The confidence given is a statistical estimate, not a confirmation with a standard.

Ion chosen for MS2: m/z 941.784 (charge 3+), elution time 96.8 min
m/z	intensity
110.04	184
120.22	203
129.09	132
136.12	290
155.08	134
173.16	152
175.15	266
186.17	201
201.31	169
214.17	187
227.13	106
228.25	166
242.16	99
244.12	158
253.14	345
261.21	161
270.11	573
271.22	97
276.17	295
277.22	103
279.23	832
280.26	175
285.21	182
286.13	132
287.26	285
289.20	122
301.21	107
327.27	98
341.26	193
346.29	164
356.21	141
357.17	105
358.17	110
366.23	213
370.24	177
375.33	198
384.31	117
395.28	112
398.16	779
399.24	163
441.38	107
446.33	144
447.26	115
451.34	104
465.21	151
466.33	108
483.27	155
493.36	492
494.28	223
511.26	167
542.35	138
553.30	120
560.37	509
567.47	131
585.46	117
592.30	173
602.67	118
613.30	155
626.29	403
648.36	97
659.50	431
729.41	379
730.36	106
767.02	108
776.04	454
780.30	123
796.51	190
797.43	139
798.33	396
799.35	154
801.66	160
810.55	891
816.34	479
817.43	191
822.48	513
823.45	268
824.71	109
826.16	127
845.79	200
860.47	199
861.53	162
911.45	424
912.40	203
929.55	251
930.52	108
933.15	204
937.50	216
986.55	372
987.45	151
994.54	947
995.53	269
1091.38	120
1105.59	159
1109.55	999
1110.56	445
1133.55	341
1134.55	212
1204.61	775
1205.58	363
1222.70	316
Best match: [Delta:H(2)C(2)]-FDGFVHSIGFAPGDQLDGDYVNAVTR [85%]
PTMs: an acetaldehyde adduct on the N-terminus
Matched intensity: 54%
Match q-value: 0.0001
Ion assignments:
- imm H, 110.04
- imm F, 120.22
- imm Y, 136.12
- y1, 175.15
- a2, 261.21
- y2, 276.17
- b2, 289.20
- y3, 375.33
- y4, 446.33
- a4 or b8^2, 465.21
- b4, 493.36
- y5-H2O, 542.35
- y5, 560.37
- b10^2, 567.47
- b5, 592.30
- y6, 659.50
- b6, 729.41
- b6 13C, 730.36
- b15^2 or y15-H2O^2, 801.66
- y15^2, 810.55
- b7, 816.34
- b7 13C, 817.43
- y7, 822.48
- y7 13C, 823.45
- b8-H2O, 911.45
- b8-H2O 13C, 912.40
- b8, 929.55
- b8 13C, 930.52
- y8, 937.50
- b9, 986.55
- b9 13C, 987.45
- y9, 994.54
- y9 13C, 995.53
- a10, 1105.59
- y10, 1109.55
- y10 13C, 1110.56
- b10, 1133.55
- b10 13C, 1134.55
- b11, 1204.61
- b11 13C, 1205.58
- y11, 1222.70

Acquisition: The sample: organism: Salmonella enterica serovar Typhimurium; material: cells; medium: M9CA medium with glucose. Enzymatic digestion was performed using trypsin. For these measurements the instrument was Orbitrap Fusion Lumos. Fragment m/z values are accurate only to about 0.5.